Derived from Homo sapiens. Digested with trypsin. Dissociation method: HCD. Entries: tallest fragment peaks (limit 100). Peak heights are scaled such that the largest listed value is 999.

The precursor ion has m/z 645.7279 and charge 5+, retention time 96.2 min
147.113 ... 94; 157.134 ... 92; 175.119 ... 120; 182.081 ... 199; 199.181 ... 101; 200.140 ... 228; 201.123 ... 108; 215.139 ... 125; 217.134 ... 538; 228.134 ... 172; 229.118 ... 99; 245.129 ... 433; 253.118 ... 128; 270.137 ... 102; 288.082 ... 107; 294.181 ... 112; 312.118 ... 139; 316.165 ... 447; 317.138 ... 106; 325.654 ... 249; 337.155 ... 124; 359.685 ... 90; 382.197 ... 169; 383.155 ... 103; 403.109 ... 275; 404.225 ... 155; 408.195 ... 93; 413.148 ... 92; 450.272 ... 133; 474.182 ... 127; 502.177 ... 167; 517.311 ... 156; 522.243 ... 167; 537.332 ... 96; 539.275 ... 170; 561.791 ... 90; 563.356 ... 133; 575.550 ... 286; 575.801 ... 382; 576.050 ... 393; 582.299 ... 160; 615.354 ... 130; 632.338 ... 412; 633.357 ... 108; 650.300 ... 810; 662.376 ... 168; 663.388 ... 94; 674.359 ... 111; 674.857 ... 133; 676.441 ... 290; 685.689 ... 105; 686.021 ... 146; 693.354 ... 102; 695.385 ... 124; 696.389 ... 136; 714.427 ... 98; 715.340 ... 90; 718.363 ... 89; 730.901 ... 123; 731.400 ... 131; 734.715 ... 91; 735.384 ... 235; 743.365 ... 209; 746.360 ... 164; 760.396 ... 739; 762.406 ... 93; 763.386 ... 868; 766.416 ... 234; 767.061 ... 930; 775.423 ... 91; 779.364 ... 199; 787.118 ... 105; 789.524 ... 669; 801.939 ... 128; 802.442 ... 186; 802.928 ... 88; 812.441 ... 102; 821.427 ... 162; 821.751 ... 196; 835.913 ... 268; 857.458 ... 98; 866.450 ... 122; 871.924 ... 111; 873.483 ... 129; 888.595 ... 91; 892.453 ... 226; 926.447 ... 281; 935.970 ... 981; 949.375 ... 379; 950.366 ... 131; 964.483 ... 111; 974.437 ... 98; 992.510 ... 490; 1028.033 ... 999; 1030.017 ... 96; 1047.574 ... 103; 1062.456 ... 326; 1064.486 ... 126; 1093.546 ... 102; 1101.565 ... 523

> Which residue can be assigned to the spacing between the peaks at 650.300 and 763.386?
That is a gap of 113.086, so it matches leucine or isoleucine (L/I) (residue mass 113.084).

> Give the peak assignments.
  147.113 y1
  316.165 int PFA
  317.138 b6-NH3++
  325.654 b6++
  382.197 b7++
  408.195 b4
  522.243 b5
  650.300 b6
  685.689 y17+++
  686.021 y17+++ isotope
  734.715 y18+++
  746.360 b7-NH3
  763.386 b7
  767.061 y19+++
  779.364 y12++
  835.913 y13++
  892.453 y14++
  926.447 b8
  935.970 y15++
  992.510 y16++
  1028.033 y17++
  1101.565 y18++

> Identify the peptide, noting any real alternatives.
1. AHQANQLYPFAISLIESVRTYERTC[+57.0215]EK, 99%

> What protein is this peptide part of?
Cytoplasmic dynein 1 heavy chain 1 (DYNC1H1, Q14204), residues 768 to 794.